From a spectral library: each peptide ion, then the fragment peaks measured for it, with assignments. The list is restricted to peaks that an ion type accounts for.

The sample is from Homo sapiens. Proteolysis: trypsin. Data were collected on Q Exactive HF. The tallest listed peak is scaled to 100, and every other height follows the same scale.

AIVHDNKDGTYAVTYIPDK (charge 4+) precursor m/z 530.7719
110.071	17	Imm-H
129.102	28	y1-H2O
130.086	19	y1-NH3
136.076	76	Imm-Y
147.113	44	y1
157.134	26	a2
173.128	10	VT-CO internal
185.094	5	PD-CO internal
185.128	19	b2
201.124	7	VT internal
213.087	14	PD internal
237.123	20	TY-CO internal
262.140	19	y2
265.119	12	TY internal
341.181	6	y3-H2O
359.193	100	y3
421.258	5	b4
472.279	16	y4
598.789	5	b11-H2O++
620.313	5	b17+++
632.316	5	b6-H2O
634.307	6	b12-H2O++
635.338	13	y5
643.309	7	b12++
650.322	6	b6
736.389	19	y6
817.447	8	y7-H2O
Confidence: 0.99